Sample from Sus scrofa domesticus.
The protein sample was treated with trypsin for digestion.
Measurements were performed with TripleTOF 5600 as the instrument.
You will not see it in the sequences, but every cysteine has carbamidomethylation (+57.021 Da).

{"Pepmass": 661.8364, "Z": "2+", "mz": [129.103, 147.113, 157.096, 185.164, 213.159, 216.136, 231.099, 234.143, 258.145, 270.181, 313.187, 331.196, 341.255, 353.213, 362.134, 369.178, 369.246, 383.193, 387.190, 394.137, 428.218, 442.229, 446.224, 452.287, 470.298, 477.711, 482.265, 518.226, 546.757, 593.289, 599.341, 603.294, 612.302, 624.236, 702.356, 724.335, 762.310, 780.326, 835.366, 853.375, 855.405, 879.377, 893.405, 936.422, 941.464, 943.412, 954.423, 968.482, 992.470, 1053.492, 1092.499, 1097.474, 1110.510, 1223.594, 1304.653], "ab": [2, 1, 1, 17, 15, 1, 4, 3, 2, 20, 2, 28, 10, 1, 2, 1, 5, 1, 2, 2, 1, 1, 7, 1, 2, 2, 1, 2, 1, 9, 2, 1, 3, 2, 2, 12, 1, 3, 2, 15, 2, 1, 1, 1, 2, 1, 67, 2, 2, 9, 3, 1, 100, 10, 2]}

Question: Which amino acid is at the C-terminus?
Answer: Lysine, symbol K.

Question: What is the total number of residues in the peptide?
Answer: Its length is 12 residues.

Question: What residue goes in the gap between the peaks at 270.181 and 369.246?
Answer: It works out to 99.065, which fits valine (V) (residue mass 99.068).

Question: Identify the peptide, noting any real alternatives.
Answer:
1. VLGVTEMFDPSK - very strong, 99%

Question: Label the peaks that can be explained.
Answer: 129.10 [y1-H2O], 147.11 [y1], 157.10 [internal GV], 185.16 [a2], 213.16 [b2], 216.14 [y2-H2O], 231.10 [internal TE], 234.14 [y2], 258.15 [internal GVT], 270.18 [b3], 313.19 [y3-H2O], 331.20 [y3], 341.26 [a4], 362.13 [internal TEM], 369.25 [b4], 387.19 [internal GVTE], 428.22 [y4-H2O], 446.22 [y4], 452.29 [b5-H2O], 470.30 [b5], 477.71 [y8^2+], 546.76 [y10-H2O^2+], 593.29 [y5], 599.34 [b6], 603.29 [y11-H2O^2+], 612.30 [y11^2+], 724.34 [y6], 835.37 [y7-H2O], 853.38 [y7], 936.42 [y8-H2O], 954.42 [y8], 992.47 [b9], 1053.49 [y9], 1092.50 [y10-H2O], 1110.51 [y10], 1223.59 [y11]

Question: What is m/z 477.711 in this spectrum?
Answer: m/z 477.711 represents y8^2+, namely the last 8 residues (TEMFDPSK), charge 2+.

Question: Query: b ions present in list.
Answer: b2, b3, b4, b5, b6 and b9.

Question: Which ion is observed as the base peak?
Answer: m/z 1110.510 is y10: the last 10 residues (GVTEMFDPSK), charge 1+.